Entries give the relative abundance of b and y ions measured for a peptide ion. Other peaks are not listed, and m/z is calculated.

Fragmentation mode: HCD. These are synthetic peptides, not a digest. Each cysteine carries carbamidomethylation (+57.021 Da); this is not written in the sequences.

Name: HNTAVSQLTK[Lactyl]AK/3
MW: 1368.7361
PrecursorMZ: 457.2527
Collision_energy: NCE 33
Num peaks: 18
147.113 17 y1
212.601 5 b4^2+
218.150 26 y2
252.109 39 b2
260.160 2 y4^2+
262.135 4 b5^2+
305.651 7 b6^2+
353.157 30 b3
418.266 35 y3
424.194 100 b4
424.248 2 y7^2+
519.314 95 y4
523.262 57 b5
610.294 8 b6
632.398 68 y5
738.353 14 b7
760.456 9 y6
847.488 15 y7

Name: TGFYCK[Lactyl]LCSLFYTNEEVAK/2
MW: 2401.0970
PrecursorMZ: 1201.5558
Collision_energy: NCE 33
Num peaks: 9
147.113 55 y1
218.150 75 y2
306.145 100 b3
317.218 67 y3
446.261 49 y4
689.346 45 y6
790.394 65 y7
953.457 87 y8
1300.642 71 y11

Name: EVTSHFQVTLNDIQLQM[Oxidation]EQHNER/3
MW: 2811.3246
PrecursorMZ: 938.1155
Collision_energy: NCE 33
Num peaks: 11
175.119 100 y1
229.118 30 b2
418.204 28 y3
554.257 35 b5
555.263 37 y4
683.322 65 y5
812.365 34 y6
928.452 40 b8
1029.500 33 b9
1200.543 45 y9
1371.654 37 b12

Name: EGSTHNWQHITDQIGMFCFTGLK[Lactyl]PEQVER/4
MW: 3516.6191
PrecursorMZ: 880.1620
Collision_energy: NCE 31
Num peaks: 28
175.119 12 y1
187.071 2 b2
304.162 12 y2
379.196 11 y6^2+
403.230 9 y3
479.254 12 y7^2+
512.210 1 b5
531.289 10 y4
626.253 3 b6
646.294 7 b11^2+
660.331 8 y5
688.364 2 y11^2+
703.808 2 b12^2+
757.384 100 y6
767.837 13 b13^2+
824.379 15 b14^2+
852.890 13 b15^2+
918.410 26 b16^2+
935.945 9 y15^2+
957.500 26 y7
991.944 7 b17^2+
1070.584 3 y8
1077.450 2 b9
1127.605 7 y9
1190.534 2 b10
1228.653 8 y10
1375.722 4 y11
1534.667 1 b13

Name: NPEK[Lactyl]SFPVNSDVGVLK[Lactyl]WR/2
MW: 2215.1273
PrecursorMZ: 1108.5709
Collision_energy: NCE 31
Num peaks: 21
175.119 38 y1
212.103 37 b2
341.146 40 b3
541.262 35 b4
543.267 6 b9^2+
561.314 16 y3
628.294 37 b5
674.398 21 y4
773.467 8 y5
775.362 20 b6
828.417 1 b15^2+
830.488 28 y6
872.415 1 b7
929.557 21 y7
1044.584 2 y8
1245.659 16 y10
1344.727 6 y11
1441.780 100 y12
1588.848 9 y13
1675.880 13 y14
1875.996 4 y15

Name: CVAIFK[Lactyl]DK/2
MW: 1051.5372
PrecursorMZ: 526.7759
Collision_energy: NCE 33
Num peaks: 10
147.113 9 y1
262.140 14 y2
305.166 1 y4^2+
361.708 1 y5^2+
462.256 29 y3
591.296 3 b5
609.324 51 y4
722.408 28 y5
793.445 100 y6
892.514 7 y7

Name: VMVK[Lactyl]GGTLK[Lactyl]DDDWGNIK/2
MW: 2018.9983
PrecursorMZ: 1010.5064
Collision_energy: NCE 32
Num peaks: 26
147.113 42 y1
231.116 95 b2
260.197 27 y2
330.185 17 b3
374.240 14 y3
530.301 23 b4
587.322 10 b5
617.341 57 y5
638.314 8 y10^2+
644.344 4 b6
732.367 16 y6
745.391 15 b7
745.860 2 y13^2+
845.918 31 y14^2+
858.475 3 b8
962.421 63 y8
1162.537 44 y9
1173.618 2 b10
1275.622 43 y10
1288.645 3 b11
1376.669 33 y11
1433.691 37 y12
1490.712 100 y13
1690.828 6 y14
1789.897 3 y15
1873.900 4 b16